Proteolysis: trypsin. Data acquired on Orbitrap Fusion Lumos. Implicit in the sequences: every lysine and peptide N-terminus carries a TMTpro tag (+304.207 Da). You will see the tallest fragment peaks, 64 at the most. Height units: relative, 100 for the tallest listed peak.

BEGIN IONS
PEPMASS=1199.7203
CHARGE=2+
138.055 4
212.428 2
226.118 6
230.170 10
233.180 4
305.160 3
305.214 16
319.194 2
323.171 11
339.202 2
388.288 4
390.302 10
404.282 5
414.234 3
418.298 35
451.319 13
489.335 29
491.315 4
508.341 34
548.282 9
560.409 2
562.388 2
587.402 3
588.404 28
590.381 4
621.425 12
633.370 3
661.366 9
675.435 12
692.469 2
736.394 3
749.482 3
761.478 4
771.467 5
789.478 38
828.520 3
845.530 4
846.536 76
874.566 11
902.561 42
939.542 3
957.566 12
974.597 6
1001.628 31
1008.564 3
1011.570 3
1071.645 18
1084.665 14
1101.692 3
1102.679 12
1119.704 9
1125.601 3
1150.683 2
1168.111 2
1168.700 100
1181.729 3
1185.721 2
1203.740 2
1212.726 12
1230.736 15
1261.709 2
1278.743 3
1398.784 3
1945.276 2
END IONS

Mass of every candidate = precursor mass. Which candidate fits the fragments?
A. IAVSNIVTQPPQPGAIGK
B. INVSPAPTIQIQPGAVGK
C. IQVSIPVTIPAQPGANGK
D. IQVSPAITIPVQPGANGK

Select A (IAVSNIVTQPPQPGAIGK).

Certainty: almost certain
Fragment assignments: int QP (226.118), cleaved tag (305.214), int QPP (323.171), int PGAI (339.202), a1 (390.302), int VSNI (414.234), b1 (418.298), y1 (451.319), b2 (489.335), y2-NH3 (491.315), y2 (508.341), int PPQPGA (548.282), a3 (560.409), b3 (588.404), y3 (621.425), b4 (675.435), y5 (749.482), a5 (761.478), b5-H2O (771.467), b5 (789.478), y6 (846.536), a6 (874.566), b6 (902.561), y7-NH3 (957.566), y7 (974.597), b7 (1001.628), y8 (1071.645), b8-H2O (1084.665), b8 (1102.679), y9 (1168.700), b9-H2O (1212.726), b9 (1230.736)